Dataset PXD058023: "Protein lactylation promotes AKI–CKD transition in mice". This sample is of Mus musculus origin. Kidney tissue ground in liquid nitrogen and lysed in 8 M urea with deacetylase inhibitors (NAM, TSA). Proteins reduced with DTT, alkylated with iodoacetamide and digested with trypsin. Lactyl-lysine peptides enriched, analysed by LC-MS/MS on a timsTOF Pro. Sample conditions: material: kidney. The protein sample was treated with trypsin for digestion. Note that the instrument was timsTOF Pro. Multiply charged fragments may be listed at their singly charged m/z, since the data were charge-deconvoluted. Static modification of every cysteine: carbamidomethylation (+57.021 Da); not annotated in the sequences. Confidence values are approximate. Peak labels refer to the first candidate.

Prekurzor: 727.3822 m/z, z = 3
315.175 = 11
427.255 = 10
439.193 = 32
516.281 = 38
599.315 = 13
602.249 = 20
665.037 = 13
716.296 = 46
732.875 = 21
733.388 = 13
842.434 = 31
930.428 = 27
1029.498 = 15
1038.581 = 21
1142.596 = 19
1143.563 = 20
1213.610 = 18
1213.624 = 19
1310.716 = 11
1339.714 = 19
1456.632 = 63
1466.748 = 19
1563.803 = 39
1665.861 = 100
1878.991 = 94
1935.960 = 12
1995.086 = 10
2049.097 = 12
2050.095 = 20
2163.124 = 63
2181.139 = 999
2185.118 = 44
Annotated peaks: 516.281 [b4], 599.315 [b5-H2O], 732.875 [y14(2+)], 842.434 [y8], 1143.563 [y11], 1563.803 [y15], 1878.991 [y17], 2049.097 [y19], 2050.095 [y19 isotope]
Possible identities:
- MGIK[+86.0368]TVAIHSDVDASSVHVK	tentative